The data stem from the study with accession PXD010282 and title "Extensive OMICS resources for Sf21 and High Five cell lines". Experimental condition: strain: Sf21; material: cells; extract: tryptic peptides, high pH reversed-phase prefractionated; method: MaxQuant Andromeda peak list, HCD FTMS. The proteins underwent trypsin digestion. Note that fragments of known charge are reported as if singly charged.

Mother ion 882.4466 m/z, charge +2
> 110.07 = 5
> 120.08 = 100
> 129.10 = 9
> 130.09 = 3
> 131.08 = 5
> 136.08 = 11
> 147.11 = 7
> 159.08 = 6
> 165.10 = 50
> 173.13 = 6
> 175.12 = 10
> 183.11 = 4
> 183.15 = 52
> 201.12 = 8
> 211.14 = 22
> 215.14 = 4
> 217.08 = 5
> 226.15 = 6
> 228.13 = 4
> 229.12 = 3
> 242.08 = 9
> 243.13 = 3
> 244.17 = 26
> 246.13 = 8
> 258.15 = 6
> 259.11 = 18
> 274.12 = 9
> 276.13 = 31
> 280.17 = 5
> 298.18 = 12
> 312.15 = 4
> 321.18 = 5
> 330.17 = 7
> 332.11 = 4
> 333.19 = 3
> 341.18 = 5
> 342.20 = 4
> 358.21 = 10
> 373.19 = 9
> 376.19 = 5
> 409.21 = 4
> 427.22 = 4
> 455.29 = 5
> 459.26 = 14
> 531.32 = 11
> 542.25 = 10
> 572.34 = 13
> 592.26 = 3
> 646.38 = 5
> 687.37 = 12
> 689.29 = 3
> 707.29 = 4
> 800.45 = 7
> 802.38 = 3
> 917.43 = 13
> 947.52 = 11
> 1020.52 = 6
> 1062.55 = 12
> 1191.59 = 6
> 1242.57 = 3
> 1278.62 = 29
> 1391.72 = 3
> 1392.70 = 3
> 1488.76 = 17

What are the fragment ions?
120.08 immonium F; 183.15 int(PL-28); 276.13 b2; 1278.62 y11; 244.17 y2; 211.14 int(PL); 259.11 b2-17; 1488.76 y13; 459.26 y4; 572.34 y5; 1062.55 y9; 298.18 int(PLS); 687.37 y6; 947.52 y8; 358.21 y3; 542.25 int(PLSED); 373.19 b3; 129.10 y1-18; 201.12 int(LS); 800.45 y7; 330.17 int(LSE); 147.11 y1; 173.13 int(LS-28); 1191.59 y10; 226.15 y2-18; 341.18 y3-17; 217.08 int(SE); 376.19 int(DFL); 280.17 int(PLS-18); 342.20 int(LDI); 215.14 int(IT); 183.11 int(LS-18); 427.22 int(PLSE); 332.11 int(SED); 312.15 int(LSE-18); 130.09 y1-17; 1391.72 y12; 229.12 int(LD)

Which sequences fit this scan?
FQPLSEDFLDITNPK (high)